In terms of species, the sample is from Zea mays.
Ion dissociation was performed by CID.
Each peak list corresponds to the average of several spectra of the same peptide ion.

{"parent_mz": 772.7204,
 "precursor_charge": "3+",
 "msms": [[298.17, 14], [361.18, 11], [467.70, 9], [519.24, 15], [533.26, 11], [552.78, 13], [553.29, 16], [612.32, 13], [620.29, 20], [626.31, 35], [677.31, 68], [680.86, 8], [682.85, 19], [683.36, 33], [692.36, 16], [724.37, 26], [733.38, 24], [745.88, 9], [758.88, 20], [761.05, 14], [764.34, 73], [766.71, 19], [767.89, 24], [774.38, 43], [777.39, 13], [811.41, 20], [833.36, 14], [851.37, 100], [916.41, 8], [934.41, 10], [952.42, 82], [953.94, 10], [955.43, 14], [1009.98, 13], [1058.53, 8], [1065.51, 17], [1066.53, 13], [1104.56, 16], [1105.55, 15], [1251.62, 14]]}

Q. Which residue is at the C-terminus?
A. Residue: arginine (R).

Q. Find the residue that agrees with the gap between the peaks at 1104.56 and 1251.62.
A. The spacing comes out at 147.06. That corresponds to phenylalanine (F), residue mass 147.07.

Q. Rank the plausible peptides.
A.
1. SPILSGHPVSEFLTSSGTSAGER 99%

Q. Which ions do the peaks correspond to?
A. 298.17 = b3 | 361.18 = y3 | 467.70 = y10-H2O^2+ | 519.24 = y5 | 533.26 = y11^2+ | 552.78 = b11^2+ | 553.29 = b11^2+ iso1 | 620.29 = y6 | 626.31 = b12^2+ | 677.31 = y7 | 682.85 = b13^2+ | 692.36 = b7 | 724.37 = b14-H2O^2+ | 733.38 = b14^2+ | 764.34 = y8 | 766.71 = prec-H2O^3+ | 767.89 = b15-H2O^2+ | 811.41 = b16-H2O^2+ | 833.36 = y9-H2O | 851.37 = y9 | 934.41 = y10-H2O | 952.42 = y10 | 1009.98 = y20^2+ | 1065.51 = y11 | 1066.53 = y21^2+ | 1104.56 = b11 | 1105.55 = b11 iso1 | 1251.62 = b12

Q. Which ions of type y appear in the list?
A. y3, y5, y6, y7, y8, y9, y10, y11, y20 and y21.

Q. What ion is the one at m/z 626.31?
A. m/z 626.31 represents b12^2+, namely the first 12 residues (SPILSGHPVSEF), charge 2+.

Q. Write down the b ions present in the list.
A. b3, b7, b11, b12, b13 and b14.

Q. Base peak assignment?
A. The signal at m/z 851.37 corresponds to y9, namely the last 9 residues (SSGTSAGER), charge 1+.